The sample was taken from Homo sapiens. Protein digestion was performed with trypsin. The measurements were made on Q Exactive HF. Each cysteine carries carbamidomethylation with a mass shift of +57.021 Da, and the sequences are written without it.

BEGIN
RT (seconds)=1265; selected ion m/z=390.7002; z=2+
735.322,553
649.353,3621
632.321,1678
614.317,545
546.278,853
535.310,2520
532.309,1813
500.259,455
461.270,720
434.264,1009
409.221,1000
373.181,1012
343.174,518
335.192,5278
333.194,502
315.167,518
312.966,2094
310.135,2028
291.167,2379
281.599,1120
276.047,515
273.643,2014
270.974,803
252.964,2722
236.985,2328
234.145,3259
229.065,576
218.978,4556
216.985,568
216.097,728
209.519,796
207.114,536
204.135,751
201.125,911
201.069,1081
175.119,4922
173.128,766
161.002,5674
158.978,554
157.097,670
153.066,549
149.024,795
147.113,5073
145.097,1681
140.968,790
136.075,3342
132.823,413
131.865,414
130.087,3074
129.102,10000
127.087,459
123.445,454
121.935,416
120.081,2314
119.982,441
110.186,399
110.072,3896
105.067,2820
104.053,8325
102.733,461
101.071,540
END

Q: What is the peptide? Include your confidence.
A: MNTVTSK, probability 0.99

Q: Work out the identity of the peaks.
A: 129.102 [y1-H2O], 104.053 [imm M], 335.192 [y3], 147.113 [y1], 649.353 [y6], 234.145 [y2], 130.087 [y1-NH3], 535.310 [y5], 632.321 [y6-NH3], 434.264 [y4], 229.065 [b2-NH3], 315.167 [internal NTV]

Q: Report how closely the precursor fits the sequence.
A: The theoretical value, m/z 390.6996, yields a relative error of +1.4 ppm.